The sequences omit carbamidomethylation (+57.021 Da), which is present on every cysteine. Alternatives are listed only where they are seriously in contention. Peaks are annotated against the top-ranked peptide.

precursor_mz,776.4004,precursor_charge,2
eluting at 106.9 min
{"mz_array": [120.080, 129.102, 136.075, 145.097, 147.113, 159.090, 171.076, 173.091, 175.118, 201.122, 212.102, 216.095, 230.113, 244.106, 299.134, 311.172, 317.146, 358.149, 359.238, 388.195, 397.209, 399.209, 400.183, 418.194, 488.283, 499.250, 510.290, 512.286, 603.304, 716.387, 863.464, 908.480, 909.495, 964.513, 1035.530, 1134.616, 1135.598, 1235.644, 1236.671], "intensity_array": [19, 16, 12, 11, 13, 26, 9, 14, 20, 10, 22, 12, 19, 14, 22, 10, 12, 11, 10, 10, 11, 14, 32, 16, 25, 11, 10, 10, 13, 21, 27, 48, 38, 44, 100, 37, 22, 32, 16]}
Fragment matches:
- y1, 175.118
- y3, 359.238
- y4, 488.283
- y5, 603.304
- y6, 716.387
- y7, 863.464
- y8, 964.513
- y9, 1035.530
- y10, 1134.616
- y11, 1235.644
- b3, 317.146
- b4, 418.194
- b2-H2O, 171.076
- b3-H2O, 299.134
- b4-H2O, 400.183
- b5-H2O, 499.250
- internal AT-CO, 145.097
- internal AT, 173.091
- internal TV, 201.122
- internal QT-H2O, 212.102
- internal QT, 230.113
- F immonium, 120.080
Best hit: TSQTVATFLDELAR
Match confidence: near certain, 99%
Modified residues: none; Molecular formula: C67H110N18O24; Error: -5.0 ppm; Intensity explained: 64%; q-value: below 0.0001; Protein: Thimet oligopeptidase (Thop1, P24155); Location: 287-300; Measured neutral mass: 1550.786 Da

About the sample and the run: Derived from Rattus norvegicus. Cell lysates run briefly into SDS-PAGE, in-gel reduction, alkylation and trypsin digestion; nanoLC on 50 cm C18 column with 2 h gradient, Q Exactive label-free DDA. Digestion protease: trypsin. The instrument was Q Exactive.